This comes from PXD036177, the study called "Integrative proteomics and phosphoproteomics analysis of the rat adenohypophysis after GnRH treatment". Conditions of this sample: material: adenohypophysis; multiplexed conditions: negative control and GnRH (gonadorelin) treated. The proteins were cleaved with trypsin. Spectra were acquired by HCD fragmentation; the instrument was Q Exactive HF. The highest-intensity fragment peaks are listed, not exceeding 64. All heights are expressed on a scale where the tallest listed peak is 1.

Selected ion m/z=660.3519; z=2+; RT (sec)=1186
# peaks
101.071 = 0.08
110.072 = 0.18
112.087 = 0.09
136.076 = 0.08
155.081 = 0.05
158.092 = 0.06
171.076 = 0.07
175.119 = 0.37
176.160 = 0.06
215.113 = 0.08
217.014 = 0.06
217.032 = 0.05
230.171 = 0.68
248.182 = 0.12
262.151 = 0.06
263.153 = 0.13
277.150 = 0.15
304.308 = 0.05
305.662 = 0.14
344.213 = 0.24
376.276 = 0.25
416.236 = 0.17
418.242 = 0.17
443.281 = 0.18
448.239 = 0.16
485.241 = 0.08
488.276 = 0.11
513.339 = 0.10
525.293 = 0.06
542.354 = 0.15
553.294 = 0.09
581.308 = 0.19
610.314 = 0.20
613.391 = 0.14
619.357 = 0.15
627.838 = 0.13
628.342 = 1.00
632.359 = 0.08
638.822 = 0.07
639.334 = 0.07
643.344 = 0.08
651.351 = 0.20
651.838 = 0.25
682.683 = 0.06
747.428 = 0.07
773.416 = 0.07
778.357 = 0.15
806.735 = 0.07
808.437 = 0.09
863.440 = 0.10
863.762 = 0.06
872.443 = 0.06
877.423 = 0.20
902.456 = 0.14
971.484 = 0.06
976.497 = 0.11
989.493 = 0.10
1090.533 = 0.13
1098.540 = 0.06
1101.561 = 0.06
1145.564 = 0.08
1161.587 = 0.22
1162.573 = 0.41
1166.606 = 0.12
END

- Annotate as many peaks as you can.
  112.087 Imm-R-NH3, 158.092 y(1)-NH3, 175.119 y(1), 215.113 y(2)-NH3, 230.171 tag ion, 344.213 b(1), 418.242 y(4), 443.281 b(2), 542.354 b(3), 613.391 b(4), 651.351 prec-H2O²⁺, 651.838 prec-NH3²⁺, 773.416 b(5), 778.357 y(7), 877.423 y(8), 902.456 b(6), 971.484 b(7)-H2O, 976.497 y(9), 989.493 b(7), 1145.564 b(9)

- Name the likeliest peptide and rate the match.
  (tmt)-NVVAC(cam)ESVGR
Chance of being right: 0.99

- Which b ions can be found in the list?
  b1, b2, b3, b4, b5, b6, b7 and b9.